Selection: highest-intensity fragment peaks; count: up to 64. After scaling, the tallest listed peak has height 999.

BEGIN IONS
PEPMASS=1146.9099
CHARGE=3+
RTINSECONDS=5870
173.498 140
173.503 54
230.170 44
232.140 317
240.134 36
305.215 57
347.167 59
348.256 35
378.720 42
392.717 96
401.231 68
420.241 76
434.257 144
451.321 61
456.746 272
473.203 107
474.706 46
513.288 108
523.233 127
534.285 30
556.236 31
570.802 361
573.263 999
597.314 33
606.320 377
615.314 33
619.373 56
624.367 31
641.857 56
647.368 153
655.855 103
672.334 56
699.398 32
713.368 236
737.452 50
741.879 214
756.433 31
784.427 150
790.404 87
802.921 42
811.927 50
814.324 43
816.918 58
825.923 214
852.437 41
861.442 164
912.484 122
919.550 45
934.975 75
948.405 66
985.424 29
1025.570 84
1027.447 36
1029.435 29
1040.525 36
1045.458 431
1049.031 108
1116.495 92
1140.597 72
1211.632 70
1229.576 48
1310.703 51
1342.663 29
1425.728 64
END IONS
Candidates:
  (tmtpro)-DNLHQIDAVDGPAAFLDILAPPYDPEDGR	very high, 99%
Theoretical neutral mass: 3437.7064 Da
Precursor error: +0.4 ppm
From protein: RCG60860 (Ado, A6JKV8)
Organism: Rattus norvegicus
Explained peaks: {"232.14": "y2", "347.17": "y3", "573.26": "y5", "948.41": "y8", "474.71": "y8²⁺", "1045.46": "y9", "523.23": "y9²⁺", "1116.50": "y10", "1229.58": "y11", "1342.66": "y12", "420.24": "b1", "534.29": "b2", "647.37": "b3", "784.43": "b4", "392.72": "b4²⁺", "912.48": "b5", "456.75": "b5²⁺", "1025.57": "b6", "513.29": "b6²⁺", "1140.60": "b7", "570.80": "b7²⁺", "1211.63": "b8", "606.32": "b8²⁺", "1310.70": "b9", "655.86": "b9²⁺", "1425.73": "b10", "713.37": "b10²⁺", "741.88": "b11²⁺", "790.40": "b12²⁺", "825.92": "b13²⁺", "861.44": "b14²⁺", "934.98": "b15²⁺", "1049.03": "b17²⁺", "556.24": "y5-NH3", "1027.45": "y9-H2O", "597.31": "b8-H2O²⁺", "816.92": "b13-H2O²⁺", "852.44": "b14-H2O²⁺", "1040.53": "b17-NH3²⁺", "619.37": "a3", "756.43": "a4", "240.13": "PAA internal", "473.20": "PPYD internal", "615.31": "PAAFLD internal", "305.22": "intact tag"}

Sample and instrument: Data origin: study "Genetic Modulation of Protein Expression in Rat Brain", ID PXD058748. The sample was taken from Rattus norvegicus. Recorded for this sample: material: whole brain. Proteins were proteolysed with trypsin. MS/MS on Orbitrap Fusion, fragmentation by HCD.